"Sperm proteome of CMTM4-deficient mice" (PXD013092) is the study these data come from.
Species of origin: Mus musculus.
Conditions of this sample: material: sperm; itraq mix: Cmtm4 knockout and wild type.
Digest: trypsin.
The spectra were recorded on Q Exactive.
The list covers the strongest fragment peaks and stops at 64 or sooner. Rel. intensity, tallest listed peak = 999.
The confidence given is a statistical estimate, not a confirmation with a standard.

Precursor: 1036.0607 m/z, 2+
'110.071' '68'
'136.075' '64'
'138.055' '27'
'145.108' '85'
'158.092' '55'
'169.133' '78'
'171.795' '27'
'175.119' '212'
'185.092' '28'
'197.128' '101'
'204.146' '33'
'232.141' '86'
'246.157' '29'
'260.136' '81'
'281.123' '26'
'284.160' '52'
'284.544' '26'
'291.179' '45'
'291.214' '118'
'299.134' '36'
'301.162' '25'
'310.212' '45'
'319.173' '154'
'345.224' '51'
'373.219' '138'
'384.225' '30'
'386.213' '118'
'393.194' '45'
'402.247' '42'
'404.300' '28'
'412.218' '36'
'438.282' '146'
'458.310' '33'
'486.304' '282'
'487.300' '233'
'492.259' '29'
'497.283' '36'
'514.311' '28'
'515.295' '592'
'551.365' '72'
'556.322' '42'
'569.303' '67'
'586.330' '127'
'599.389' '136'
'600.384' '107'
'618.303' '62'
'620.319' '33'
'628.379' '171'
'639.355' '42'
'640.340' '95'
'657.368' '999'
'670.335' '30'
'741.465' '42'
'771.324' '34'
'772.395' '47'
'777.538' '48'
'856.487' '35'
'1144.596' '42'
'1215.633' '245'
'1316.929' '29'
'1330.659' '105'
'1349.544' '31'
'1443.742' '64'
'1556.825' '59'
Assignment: [iTRAQ4plex]-SSPVIIDASTAIDAPSNLR - almost certain, 99%
PTMs: an iTRAQ 4-plex tag on the N-terminus | Calculated mass: 2070.1079 Da | Error: -0.5 ppm | Share of listed intensity explained: 69% | Backbone bonds with an ion: 12 of 18 | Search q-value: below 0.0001 | Organism: Mus musculus | Precursor neutral mass: 2070.107 Da | Residues whose order the peaks leave open: P3-V4, S9-I12, P15-S16, N17-L18
Annotated peaks: cleaved tag (145.108), y1-17 (158.092), internal PV-28 (169.133), y1 (175.119), internal SP (185.092), internal PV (197.128), a1 (204.146), b1 (232.141), internal PSN-18 (281.123), internal SPV (284.160), a2 (291.179), internal PSN (299.134), b2-18 (301.162), internal PVI (310.212), b2 (319.173), y3 (402.247), internal PSNL (412.218), a4 (487.300), b4-18 (497.283), b4 (515.295), y5-17 (569.303), y5 (586.330), a5 (600.384), b5 (628.379), y6-18 (639.355), y6-17 (640.340), y6 (657.368), b6 (741.465), y7 (772.395), b7 (856.487), y11 (1144.596), y12 (1215.633), y13 (1330.659), y14 (1443.742), y15 (1556.825)